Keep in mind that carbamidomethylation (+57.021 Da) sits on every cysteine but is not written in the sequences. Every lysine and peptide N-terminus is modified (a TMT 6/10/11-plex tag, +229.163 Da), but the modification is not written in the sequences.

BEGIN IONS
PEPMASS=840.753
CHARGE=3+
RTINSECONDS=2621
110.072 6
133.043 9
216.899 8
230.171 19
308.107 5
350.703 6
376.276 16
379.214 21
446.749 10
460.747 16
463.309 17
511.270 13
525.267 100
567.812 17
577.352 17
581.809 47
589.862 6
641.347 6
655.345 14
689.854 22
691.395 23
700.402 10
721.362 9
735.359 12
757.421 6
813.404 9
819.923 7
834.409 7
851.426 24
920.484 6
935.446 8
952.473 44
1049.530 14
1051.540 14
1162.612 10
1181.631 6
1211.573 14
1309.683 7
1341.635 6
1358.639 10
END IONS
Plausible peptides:
1. LYGHGYEIFCVTCNNSK, probability 99%
Mods: only the fixed ones; Formula: C106[13C]8H172N26[15N]2O32S2; Intensity explained: 80%; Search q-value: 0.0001; Source protein: Elongator complex protein 2 (Elp2, Q496Z0); Taxon: Rattus norvegicus
Fragment assignments:
| m/z | ion |
|---|---|
| 110.072 | imm H |
| 133.043 | imm C(cam) |
| 230.171 | whole tag |
| 308.107 | internal FC |
| 350.703 | b4++ |
| 376.276 | y1+ |
| 379.214 | b5++ |
| 460.747 | b6++ |
| 463.309 | y2+ |
| 525.267 | b7++ |
| 577.352 | y3+ |
| 581.809 | b8++ |
| 655.345 | b9++ |
| 691.395 | y4+ |
| 700.402 | b4+ |
| 735.359 | b10++ |
| 757.421 | b5+ |
| 851.426 | y5+ |
| 920.484 | b6+ |
| 935.446 | y6-NH3+ |
| 952.473 | y6+ |
| 1049.530 | b7+ |
| 1051.540 | y7+ |
| 1162.612 | b8+ |
| 1211.573 | y8+ |
| 1309.683 | b9+ |
| 1358.639 | y9+ |

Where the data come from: Species sampled: Rattus norvegicus. Proteolysis was carried out with trypsin. Measured on Q Exactive HF (HCD).